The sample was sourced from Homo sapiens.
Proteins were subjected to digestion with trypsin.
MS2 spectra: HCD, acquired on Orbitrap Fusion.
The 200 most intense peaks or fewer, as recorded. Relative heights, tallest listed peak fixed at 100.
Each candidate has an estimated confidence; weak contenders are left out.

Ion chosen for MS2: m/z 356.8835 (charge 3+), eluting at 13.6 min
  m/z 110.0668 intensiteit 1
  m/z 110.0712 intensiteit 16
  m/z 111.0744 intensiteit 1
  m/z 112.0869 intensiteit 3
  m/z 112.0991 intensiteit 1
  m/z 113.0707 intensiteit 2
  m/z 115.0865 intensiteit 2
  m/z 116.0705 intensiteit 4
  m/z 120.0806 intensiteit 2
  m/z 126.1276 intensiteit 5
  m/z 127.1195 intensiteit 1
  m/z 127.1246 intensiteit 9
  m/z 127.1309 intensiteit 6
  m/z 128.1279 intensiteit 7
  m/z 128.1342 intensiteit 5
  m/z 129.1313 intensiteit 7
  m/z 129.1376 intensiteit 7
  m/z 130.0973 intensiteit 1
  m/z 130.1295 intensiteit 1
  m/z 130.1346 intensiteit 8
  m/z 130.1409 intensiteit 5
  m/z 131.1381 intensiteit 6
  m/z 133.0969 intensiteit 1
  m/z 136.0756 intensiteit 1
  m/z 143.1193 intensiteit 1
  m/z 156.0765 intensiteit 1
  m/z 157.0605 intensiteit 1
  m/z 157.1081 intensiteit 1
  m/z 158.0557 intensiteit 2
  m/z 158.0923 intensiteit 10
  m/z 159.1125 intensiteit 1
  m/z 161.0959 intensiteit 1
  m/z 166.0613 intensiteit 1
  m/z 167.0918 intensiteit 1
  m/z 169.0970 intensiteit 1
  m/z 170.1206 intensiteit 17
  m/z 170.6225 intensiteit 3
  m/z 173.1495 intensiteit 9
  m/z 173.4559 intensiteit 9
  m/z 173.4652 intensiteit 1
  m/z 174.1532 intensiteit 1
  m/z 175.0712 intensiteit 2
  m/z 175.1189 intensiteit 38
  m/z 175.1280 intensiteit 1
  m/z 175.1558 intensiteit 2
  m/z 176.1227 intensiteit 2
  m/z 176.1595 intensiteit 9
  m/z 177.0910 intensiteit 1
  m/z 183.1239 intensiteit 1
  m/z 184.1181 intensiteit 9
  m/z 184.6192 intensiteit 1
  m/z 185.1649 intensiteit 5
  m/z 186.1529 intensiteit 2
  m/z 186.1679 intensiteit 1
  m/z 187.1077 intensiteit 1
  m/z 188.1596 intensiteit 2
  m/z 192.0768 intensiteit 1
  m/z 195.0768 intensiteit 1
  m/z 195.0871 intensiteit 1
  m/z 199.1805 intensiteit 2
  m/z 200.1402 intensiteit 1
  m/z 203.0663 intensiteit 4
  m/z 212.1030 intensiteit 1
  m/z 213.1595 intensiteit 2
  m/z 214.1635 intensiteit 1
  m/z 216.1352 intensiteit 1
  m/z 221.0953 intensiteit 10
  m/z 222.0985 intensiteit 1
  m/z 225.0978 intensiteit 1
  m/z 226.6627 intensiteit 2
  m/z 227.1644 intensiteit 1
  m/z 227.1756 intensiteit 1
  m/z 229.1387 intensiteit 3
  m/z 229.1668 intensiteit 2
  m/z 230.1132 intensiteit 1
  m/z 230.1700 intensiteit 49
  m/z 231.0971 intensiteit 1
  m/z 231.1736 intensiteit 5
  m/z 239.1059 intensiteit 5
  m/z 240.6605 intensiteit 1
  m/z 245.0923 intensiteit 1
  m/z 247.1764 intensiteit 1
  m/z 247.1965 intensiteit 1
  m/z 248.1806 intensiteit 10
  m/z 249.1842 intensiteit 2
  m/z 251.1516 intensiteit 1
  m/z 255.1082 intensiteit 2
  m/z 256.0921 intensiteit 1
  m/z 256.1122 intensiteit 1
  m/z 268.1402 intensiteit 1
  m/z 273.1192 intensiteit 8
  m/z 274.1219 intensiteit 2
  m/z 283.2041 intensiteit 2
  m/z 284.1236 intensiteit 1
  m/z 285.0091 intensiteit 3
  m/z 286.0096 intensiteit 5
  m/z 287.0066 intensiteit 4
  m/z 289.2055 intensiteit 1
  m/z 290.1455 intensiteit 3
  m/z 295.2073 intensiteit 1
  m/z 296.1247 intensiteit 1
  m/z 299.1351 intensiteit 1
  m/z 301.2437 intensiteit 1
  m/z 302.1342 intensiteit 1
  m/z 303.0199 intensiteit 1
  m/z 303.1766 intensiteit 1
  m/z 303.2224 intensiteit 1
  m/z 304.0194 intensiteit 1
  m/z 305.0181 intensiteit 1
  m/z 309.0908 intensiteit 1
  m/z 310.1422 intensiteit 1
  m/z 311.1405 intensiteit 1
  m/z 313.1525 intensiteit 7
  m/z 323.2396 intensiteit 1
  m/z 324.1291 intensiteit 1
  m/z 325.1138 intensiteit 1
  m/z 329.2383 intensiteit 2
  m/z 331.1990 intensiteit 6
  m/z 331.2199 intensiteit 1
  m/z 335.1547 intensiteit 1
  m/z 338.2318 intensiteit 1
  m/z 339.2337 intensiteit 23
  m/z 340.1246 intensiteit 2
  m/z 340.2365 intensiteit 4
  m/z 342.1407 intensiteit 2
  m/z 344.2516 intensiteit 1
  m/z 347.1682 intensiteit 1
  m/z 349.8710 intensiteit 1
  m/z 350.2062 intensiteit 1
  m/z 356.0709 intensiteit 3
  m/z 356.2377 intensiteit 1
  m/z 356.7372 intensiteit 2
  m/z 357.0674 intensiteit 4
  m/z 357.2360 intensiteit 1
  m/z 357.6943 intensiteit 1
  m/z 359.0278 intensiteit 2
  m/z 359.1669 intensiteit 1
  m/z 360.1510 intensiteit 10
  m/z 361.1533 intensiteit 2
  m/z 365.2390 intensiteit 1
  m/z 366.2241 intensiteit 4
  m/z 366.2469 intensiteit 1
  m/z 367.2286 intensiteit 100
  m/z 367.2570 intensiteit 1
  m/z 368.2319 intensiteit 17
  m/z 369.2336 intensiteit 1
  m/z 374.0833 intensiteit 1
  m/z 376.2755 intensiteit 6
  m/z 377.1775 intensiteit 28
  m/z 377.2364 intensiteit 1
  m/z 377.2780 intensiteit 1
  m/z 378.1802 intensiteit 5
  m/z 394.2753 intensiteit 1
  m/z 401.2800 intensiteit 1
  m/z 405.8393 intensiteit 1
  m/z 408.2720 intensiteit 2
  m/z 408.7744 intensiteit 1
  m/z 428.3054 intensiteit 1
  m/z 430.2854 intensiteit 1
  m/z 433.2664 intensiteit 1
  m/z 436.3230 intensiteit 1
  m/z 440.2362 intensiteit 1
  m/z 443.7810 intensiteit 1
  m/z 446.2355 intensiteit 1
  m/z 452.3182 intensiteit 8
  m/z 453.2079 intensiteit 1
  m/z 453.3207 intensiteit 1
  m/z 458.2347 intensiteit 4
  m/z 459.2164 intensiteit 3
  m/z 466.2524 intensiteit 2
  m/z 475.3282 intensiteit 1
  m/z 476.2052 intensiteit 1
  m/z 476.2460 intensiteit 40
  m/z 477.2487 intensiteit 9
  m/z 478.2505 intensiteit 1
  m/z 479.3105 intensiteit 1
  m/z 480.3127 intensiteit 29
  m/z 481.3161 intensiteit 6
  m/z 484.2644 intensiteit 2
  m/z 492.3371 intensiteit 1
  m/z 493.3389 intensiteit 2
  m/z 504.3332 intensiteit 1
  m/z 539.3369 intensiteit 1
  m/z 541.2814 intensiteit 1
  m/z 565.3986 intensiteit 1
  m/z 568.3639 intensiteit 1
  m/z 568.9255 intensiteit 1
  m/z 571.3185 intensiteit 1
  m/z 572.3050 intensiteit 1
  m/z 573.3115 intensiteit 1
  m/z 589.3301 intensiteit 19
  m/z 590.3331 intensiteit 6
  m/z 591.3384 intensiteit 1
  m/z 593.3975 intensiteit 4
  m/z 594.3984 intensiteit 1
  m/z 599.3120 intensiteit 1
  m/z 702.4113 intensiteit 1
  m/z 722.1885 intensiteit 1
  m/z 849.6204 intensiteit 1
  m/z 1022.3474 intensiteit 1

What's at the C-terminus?
R, that is, arginine.

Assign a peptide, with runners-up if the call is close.
[TMT6plex]-HILVSDR 99%

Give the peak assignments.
[(110.0712, "H immonium"), (111.0744, "H immonium M+1"), (112.0869, "R-17 immonium"), (126.1276, "tag reporter"), (127.1195, "tag reporter"), (127.1246, "tag reporter"), (127.1309, "tag reporter"), (128.1279, "tag reporter"), (128.1342, "tag reporter"), (129.1313, "tag reporter"), (129.1376, "tag reporter"), (130.1295, "tag reporter"), (130.1346, "tag reporter"), (130.1409, "tag reporter"), (131.1381, "tag reporter"), (157.1081, "y1-18"), (158.0923, "y1-17"), (159.1125, "internal VS-28"), (169.0970, "internal VS-18"), (175.0712, "internal SD-28"), (175.1189, "y1"), (176.1227, "y1 M+1"), (184.1181, "b1^2"), (184.6192, "b1^2 M+1"), (185.1649, "internal LV-28"), (186.1679, "internal LV-28 M+1"), (187.1077, "internal VS"), (199.1805, "internal IL-28"), (203.0663, "internal SD"), (213.1595, "internal LV"), (214.1635, "internal LV M+1"), (227.1756, "internal IL"), (230.1132, "y4-17^2"), (230.1700, "whole tag"), (231.1736, "whole tag M+1"), (240.6605, "b2^2"), (273.1192, "y2-17"), (274.1219, "y2-17 M+1"), (284.1236, "internal VSD-18"), (290.1455, "y2"), (302.1342, "internal VSD"), (339.2337, "a1"), (340.2365, "a1 M+1"), (359.1669, "y3-18"), (360.1510, "y3-17"), (361.1533, "y3-17 M+1"), (367.2286, "b1"), (368.2319, "b1 M+1"), (369.2336, "b1 M+2"), (377.1775, "y3"), (378.1802, "y3 M+1"), (452.3182, "a2"), (453.3207, "a2 M+1"), (458.2347, "y4-18"), (459.2164, "y4-17"), (476.2460, "y4"), (477.2487, "y4 M+1"), (478.2505, "y4 M+2"), (480.3127, "b2"), (481.3161, "b2 M+1"), (565.3986, "a3"), (571.3185, "y5-18"), (572.3050, "y5-17"), (589.3301, "y5"), (590.3331, "y5 M+1"), (591.3384, "y5 M+2"), (593.3975, "b3"), (594.3984, "b3 M+1"), (702.4113, "y6")]

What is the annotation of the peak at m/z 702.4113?
m/z 702.4113 represents y6, namely the last 6 residues (ILVSDR), charge 1+.

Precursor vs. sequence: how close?
That is an error of -0.3 ppm, since the calculated m/z is 356.8836.

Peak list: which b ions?
b1, b2 and b3.

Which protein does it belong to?
Carbohydrate sulfotransferase 14 (CHST14, Q8NCH0), residues 140 to 146.